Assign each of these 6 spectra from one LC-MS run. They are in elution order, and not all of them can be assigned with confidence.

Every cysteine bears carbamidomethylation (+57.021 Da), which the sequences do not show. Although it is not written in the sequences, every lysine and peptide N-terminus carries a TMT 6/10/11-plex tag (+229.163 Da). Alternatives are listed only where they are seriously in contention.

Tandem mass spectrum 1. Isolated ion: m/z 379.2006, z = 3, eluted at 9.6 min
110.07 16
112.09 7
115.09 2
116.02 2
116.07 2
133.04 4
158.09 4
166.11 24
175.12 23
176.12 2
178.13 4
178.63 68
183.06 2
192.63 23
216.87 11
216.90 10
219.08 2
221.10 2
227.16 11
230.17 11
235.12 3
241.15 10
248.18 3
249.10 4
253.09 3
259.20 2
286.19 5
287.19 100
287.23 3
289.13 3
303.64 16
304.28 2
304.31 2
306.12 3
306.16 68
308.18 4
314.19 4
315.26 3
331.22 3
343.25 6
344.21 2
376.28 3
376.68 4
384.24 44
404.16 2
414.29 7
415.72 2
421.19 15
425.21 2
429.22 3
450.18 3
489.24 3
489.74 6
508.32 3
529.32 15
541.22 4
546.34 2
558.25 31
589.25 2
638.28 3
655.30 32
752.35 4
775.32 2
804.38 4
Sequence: GPPPHDMR
Estimated confidence: 99%
Competing matches: none found
Modifications: only the fixed ones
Organism: Rattus norvegicus
Fragment assignments:
110.07 16 imm H
112.09 7 imm R-NH3
115.09 2 unknown
116.02 2 unknown
116.07 2 unknown
133.04 4 unknown
158.09 4 y1-NH3
166.11 24 unknown
175.12 23 y1
176.12 2 y1 M+1
178.13 4 unknown
178.63 68 unknown
183.06 2 unknown
192.63 23 unknown
216.87 11 unknown
216.90 10 unknown
219.08 2 unknown
221.10 2 unknown
227.16 11 unknown
230.17 11 cleaved tag
235.12 3 int. PH
241.15 10 unknown
248.18 3 unknown
249.10 4 unknown
253.09 3 int. HD
259.20 2 a1
286.19 5 unknown
287.19 100 b1
287.23 3 unknown
289.13 3 y2-NH3
303.64 16 unknown
304.28 2 unknown
304.31 2 unknown
306.12 3 unknown
306.16 68 y2
308.18 4 unknown
314.19 4 unknown
315.26 3 unknown
331.22 3 unknown
343.25 6 unknown
344.21 2 unknown
376.28 3 unknown
376.68 4 y6^2
384.24 44 b2
404.16 2 y3-NH3
414.29 7 unknown
415.72 2 b6^2
421.19 15 y3
425.21 2 y7^2
429.22 3 int. PPPH
450.18 3 unknown
489.24 3 unknown
489.74 6 unknown
508.32 3 unknown
529.32 15 unknown
541.22 4 y4-NH3
546.34 2 unknown
558.25 31 y4
589.25 2 unknown
638.28 3 y5-NH3
655.30 32 y5
752.35 4 y6
775.32 2 unknown
804.38 4 unknown

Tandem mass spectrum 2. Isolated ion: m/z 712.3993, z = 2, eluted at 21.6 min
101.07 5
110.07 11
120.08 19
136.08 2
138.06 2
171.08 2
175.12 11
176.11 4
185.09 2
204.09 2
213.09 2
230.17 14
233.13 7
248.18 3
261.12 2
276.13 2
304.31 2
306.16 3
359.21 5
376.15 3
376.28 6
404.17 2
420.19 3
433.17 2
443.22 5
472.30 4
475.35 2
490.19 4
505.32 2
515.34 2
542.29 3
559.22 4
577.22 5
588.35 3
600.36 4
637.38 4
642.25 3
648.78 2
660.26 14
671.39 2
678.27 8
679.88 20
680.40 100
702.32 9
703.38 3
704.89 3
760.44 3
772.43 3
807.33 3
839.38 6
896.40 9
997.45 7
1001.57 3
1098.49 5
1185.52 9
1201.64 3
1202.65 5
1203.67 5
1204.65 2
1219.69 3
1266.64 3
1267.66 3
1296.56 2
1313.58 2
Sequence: ELQTAM[Oxidation]EK
Estimated confidence: 90%
Competing matches: none found
Modifications: oxidation on M6
Organism: Rattus norvegicus
Fragment assignments:
101.07 5 imm Q
110.07 11 unknown
120.08 19 unknown
136.08 2 unknown
138.06 2 unknown
171.08 2 unknown
175.12 11 unknown
176.11 4 unknown
185.09 2 unknown
204.09 2 unknown
213.09 2 unknown
230.17 14 cleaved tag
233.13 7 unknown
248.18 3 unknown
261.12 2 unknown
276.13 2 unknown
304.31 2 unknown
306.16 3 unknown
359.21 5 b1
376.15 3 unknown
376.28 6 y1
404.17 2 unknown
420.19 3 unknown
433.17 2 unknown
443.22 5 unknown
472.30 4 b2
475.35 2 unknown
490.19 4 unknown
505.32 2 y2
515.34 2 unknown
542.29 3 unknown
559.22 4 unknown
577.22 5 unknown
588.35 3 y3-CH4SO
600.36 4 b3
637.38 4 unknown
642.25 3 unknown
648.78 2 unknown
660.26 14 unknown
671.39 2 unknown
678.27 8 unknown
679.88 20 unknown
680.40 100 prec-CH4SO^2
702.32 9 unknown
703.38 3 unknown
704.89 3 unknown
760.44 3 y5-CH4SO
772.43 3 b5
807.33 3 unknown
839.38 6 unknown
896.40 9 unknown
997.45 7 unknown
1001.57 3 unknown
1098.49 5 unknown
1185.52 9 unknown
1201.64 3 unknown
1202.65 5 unknown
1203.67 5 unknown
1204.65 2 unknown
1219.69 3 unknown
1266.64 3 unknown
1267.66 3 unknown
1296.56 2 unknown
1313.58 2 unknown

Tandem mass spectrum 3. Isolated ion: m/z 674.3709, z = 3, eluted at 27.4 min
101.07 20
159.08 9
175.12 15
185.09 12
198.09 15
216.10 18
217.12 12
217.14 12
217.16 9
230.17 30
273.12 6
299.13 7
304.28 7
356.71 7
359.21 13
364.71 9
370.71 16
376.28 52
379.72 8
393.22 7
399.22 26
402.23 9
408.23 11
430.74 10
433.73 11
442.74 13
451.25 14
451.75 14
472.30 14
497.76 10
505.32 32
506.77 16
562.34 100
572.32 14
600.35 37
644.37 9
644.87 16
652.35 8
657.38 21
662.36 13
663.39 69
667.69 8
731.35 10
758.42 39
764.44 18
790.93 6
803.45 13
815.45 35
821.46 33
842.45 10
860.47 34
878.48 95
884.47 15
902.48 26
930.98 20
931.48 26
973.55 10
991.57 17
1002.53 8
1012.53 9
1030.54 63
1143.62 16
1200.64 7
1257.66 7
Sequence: ELQGTGSQLGGTTGEK
Estimated confidence: 99%
Competing matches: none found
Modifications: only the fixed ones
Organism: Rattus norvegicus
Fragment assignments:
101.07 20 imm Q
159.08 9 int. GT
175.12 15 unknown
185.09 12 unknown
198.09 15 int. SQ-H2O
216.10 18 int. SQ
217.12 12 unknown
217.14 12 unknown
217.16 9 unknown
230.17 30 cleaved tag
273.12 6 int. GSQ
299.13 7 unknown
304.28 7 unknown
356.71 7 unknown
359.21 13 b1
364.71 9 unknown
370.71 16 unknown
376.28 52 y1
379.72 8 unknown
393.22 7 unknown
399.22 26 unknown
402.23 9 y6-H2O^2
408.23 11 unknown
430.74 10 y7-H2O^2
433.73 11 unknown
442.74 13 unknown
451.25 14 unknown
451.75 14 unknown
472.30 14 b2
497.76 10 unknown
505.32 32 y2
506.77 16 unknown
562.34 100 y3
572.32 14 unknown
600.35 37 b3
644.37 9 unknown
644.87 16 unknown
652.35 8 unknown
657.38 21 b4
662.36 13 unknown
663.39 69 y4
667.69 8 unknown
731.35 10 unknown
758.42 39 b5
764.44 18 y5
790.93 6 unknown
803.45 13 y6-H2O
815.45 35 b6
821.46 33 y6
842.45 10 unknown
860.47 34 y7-H2O
878.48 95 y7
884.47 15 b7-H2O
902.48 26 b7
930.98 20 unknown
931.48 26 unknown
973.55 10 y8-H2O
991.57 17 y8
1002.53 8 unknown
1012.53 9 b8-H2O
1030.54 63 b8
1143.62 16 b9
1200.64 7 b10
1257.66 7 b11

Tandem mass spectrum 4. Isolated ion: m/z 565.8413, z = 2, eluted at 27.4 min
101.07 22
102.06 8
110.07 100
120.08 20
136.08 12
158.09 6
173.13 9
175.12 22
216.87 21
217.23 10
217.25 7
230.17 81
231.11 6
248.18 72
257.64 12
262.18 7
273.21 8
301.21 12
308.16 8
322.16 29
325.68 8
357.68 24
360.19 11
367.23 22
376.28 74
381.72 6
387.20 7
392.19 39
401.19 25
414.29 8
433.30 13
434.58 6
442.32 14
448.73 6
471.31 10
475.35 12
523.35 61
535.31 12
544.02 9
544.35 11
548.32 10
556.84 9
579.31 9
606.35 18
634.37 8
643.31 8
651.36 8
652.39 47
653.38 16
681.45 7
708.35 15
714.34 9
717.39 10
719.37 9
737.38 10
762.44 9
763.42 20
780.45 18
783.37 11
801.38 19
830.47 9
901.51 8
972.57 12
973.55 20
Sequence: AIGPLTSSR
Estimated confidence: 90%
Competing matches: none found
Modifications: only the fixed ones
Organism: Rattus norvegicus
Fragment assignments:
101.07 22 unknown
102.06 8 unknown
110.07 100 unknown
120.08 20 unknown
136.08 12 unknown
158.09 6 y1-NH3
173.13 9 unknown
175.12 22 y1
216.87 21 unknown
217.23 10 unknown
217.25 7 unknown
230.17 81 cleaved tag
231.11 6 unknown
248.18 72 unknown
257.64 12 unknown
262.18 7 unknown
273.21 8 a1
301.21 12 b1
308.16 8 unknown
322.16 29 unknown
325.68 8 unknown
357.68 24 unknown
360.19 11 unknown
367.23 22 unknown
376.28 74 unknown
381.72 6 unknown
387.20 7 unknown
392.19 39 unknown
401.19 25 unknown
414.29 8 b2
433.30 13 unknown
434.58 6 unknown
442.32 14 unknown
448.73 6 unknown
471.31 10 b3
475.35 12 unknown
523.35 61 unknown
535.31 12 unknown
544.02 9 unknown
544.35 11 unknown
548.32 10 unknown
556.84 9 prec-H2O^2
579.31 9 unknown
606.35 18 unknown
634.37 8 unknown
643.31 8 unknown
651.36 8 unknown
652.39 47 unknown
653.38 16 unknown
681.45 7 b5
708.35 15 unknown
714.34 9 unknown
717.39 10 y7
719.37 9 unknown
737.38 10 unknown
762.44 9 unknown
763.42 20 unknown
780.45 18 unknown
783.37 11 unknown
801.38 19 unknown
830.47 9 y8
901.51 8 unknown
972.57 12 unknown
973.55 20 unknown
Likely also present: HM[Oxidation]EASLQEFK [z=3] - y1 (376.28); y2 (523.35); b3 (643.31); y3 (652.39); y4 (780.45); b5 (801.38)

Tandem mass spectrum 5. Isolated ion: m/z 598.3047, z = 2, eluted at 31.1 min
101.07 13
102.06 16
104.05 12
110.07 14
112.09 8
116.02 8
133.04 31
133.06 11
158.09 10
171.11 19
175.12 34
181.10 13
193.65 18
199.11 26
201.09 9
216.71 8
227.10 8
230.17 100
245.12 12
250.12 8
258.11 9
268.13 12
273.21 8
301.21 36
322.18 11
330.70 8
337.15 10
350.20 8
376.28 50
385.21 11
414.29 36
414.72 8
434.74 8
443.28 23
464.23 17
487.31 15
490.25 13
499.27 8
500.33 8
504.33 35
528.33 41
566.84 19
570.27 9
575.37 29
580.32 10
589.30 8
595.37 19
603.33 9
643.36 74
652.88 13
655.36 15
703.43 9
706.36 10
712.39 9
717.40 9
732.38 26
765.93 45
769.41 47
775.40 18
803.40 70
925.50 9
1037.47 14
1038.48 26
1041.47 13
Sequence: MELEAMSR
Estimated confidence: 90%
Competing matches: none found
Modifications: only the fixed ones
Fragment assignments:
101.07 13 unknown
102.06 16 imm E
104.05 12 imm M
110.07 14 unknown
112.09 8 imm R-NH3
116.02 8 unknown
133.04 31 unknown
133.06 11 unknown
158.09 10 y1-NH3
171.11 19 unknown
175.12 34 y1
181.10 13 unknown
193.65 18 unknown
199.11 26 unknown
201.09 9 unknown
216.71 8 unknown
227.10 8 unknown
230.17 100 cleaved tag
245.12 12 y2-NH3
250.12 8 unknown
258.11 9 unknown
268.13 12 unknown
273.21 8 unknown
301.21 36 unknown
322.18 11 unknown
330.70 8 unknown
337.15 10 unknown
350.20 8 unknown
376.28 50 unknown
385.21 11 unknown
414.29 36 unknown
414.72 8 unknown
434.74 8 unknown
443.28 23 unknown
464.23 17 y4
487.31 15 unknown
490.25 13 b2
499.27 8 unknown
500.33 8 unknown
504.33 35 unknown
528.33 41 unknown
566.84 19 unknown
570.27 9 unknown
575.37 29 unknown
580.32 10 unknown
589.30 8 prec-H2O^2
595.37 19 unknown
603.33 9 b3
643.36 74 unknown
652.88 13 unknown
655.36 15 unknown
703.43 9 unknown
706.36 10 y6
712.39 9 unknown
717.40 9 unknown
732.38 26 b4
765.93 45 unknown
769.41 47 unknown
775.40 18 unknown
803.40 70 unknown
925.50 9 unknown
1037.47 14 unknown
1038.48 26 unknown
1041.47 13 unknown
Likely also present: AINDCPTSSLATPEDKEQAQK [z=5] - y1 (376.28); b2 (414.29); y2 (504.33); b3 (528.33); y3 (575.37); b4 (643.36); y4 (703.43)

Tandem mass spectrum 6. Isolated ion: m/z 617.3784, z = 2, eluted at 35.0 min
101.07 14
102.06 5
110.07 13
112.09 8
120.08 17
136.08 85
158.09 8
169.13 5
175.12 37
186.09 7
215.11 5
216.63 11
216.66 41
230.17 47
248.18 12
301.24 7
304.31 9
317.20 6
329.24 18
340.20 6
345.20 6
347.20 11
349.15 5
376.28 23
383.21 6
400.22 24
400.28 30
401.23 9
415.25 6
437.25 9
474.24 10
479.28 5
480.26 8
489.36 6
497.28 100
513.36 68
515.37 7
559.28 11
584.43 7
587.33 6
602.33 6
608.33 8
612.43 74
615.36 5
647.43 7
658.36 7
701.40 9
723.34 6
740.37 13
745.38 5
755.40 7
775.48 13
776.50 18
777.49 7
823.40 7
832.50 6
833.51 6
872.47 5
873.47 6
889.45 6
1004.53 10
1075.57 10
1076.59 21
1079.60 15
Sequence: DELASLK
Estimated confidence: 75%
Competing matches: DEIASLK, probability 15%
Leucine and isoleucine cannot be told apart here.
Fragment assignments for the first candidate:
101.07 14 unknown
102.06 5 imm E
110.07 13 unknown
112.09 8 unknown
120.08 17 unknown
136.08 85 unknown
158.09 8 unknown
169.13 5 unknown
175.12 37 unknown
186.09 7 unknown
215.11 5 unknown
216.63 11 unknown
216.66 41 unknown
230.17 47 cleaved tag
248.18 12 unknown
301.24 7 unknown
304.31 9 unknown
317.20 6 a1
329.24 18 unknown
340.20 6 unknown
345.20 6 b1
347.20 11 unknown
349.15 5 unknown
376.28 23 y1
383.21 6 unknown
400.22 24 unknown
400.28 30 unknown
401.23 9 unknown
415.25 6 unknown
437.25 9 unknown
474.24 10 b2
479.28 5 unknown
480.26 8 unknown
489.36 6 y2
497.28 100 unknown
513.36 68 unknown
515.37 7 unknown
559.28 11 unknown
584.43 7 unknown
587.33 6 b3
602.33 6 unknown
608.33 8 unknown
612.43 74 unknown
615.36 5 unknown
647.43 7 y4
658.36 7 b4
701.40 9 unknown
723.34 6 unknown
740.37 13 unknown
745.38 5 b5
755.40 7 unknown
775.48 13 unknown
776.50 18 unknown
777.49 7 unknown
823.40 7 unknown
832.50 6 unknown
833.51 6 unknown
872.47 5 unknown
873.47 6 unknown
889.45 6 unknown
1004.53 10 unknown
1075.57 10 unknown
1076.59 21 unknown
1079.60 15 unknown
Likely also present: VALVYGQM[Oxidation]NEPPGAR [z=3] - y1 (175.12); y5 (497.28); b3 (513.36); b4 (612.43); y7 (740.37)

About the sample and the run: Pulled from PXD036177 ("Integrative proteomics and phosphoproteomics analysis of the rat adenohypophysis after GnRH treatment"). Source organism: Rattus norvegicus. The sample: material: adenohypophysis; multiplexed conditions: negative control and GnRH (gonadorelin) treated. Proteins were subjected to digestion with trypsin. Mass spectrometer: Q Exactive HF. Fragmentation method: HCD.